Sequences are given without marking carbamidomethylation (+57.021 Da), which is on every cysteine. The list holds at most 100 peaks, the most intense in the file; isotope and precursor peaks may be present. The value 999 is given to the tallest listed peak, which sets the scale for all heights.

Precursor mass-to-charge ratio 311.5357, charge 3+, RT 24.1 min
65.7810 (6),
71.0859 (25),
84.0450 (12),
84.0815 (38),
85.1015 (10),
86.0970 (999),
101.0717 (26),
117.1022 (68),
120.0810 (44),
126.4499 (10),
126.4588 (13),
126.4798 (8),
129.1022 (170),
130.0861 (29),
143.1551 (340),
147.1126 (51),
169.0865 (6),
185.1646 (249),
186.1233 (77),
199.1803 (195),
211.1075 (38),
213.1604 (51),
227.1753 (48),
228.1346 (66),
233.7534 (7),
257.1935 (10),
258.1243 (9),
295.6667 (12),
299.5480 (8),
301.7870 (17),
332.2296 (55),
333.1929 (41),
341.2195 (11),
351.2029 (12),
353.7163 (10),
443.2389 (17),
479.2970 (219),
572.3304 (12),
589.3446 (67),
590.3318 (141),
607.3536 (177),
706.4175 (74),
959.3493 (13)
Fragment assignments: 147.1126 is y1; 332.2296 is y3; 479.2970 is y4; 607.3536 is y5; 706.4175 is y6; 353.7163 is y6++; 227.1753 is b2; 129.1022 is y1-H2O; 130.0861 is y1-NH3; 590.3318 is y5-NH3; 295.6667 is y5-NH3++; 199.1803 is a2; 185.1646 is int(LV-CO); 186.1233 is int(GK); 213.1604 is int(LV); 228.1346 is int(VQ); 333.1929 is int(FGK); 341.2195 is int(LVQ); 84.0450 is imm Q-NH3; 84.0815 is imm K-NH3; 86.0970 is imm L/I; 101.0717 is imm Q; 120.0810 is imm F
Interpretation: LLVQFGKK, 99%
Elemental formula: C45H77N11O10
Error: -0.2 ppm
Matched intensity: 80%
Bonds covered: 5 of 7
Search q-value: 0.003
Organism: Sordaria macrospora
Precursor neutral mass: 931.585 Da
Specificity: one end was not made by the enzyme
Residues whose order the peaks leave open: G6-K7

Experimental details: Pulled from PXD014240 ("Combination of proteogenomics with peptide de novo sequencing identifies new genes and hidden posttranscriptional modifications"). The biological material was derived from Sordaria macrospora. Proteins were cut into peptides with trypsin.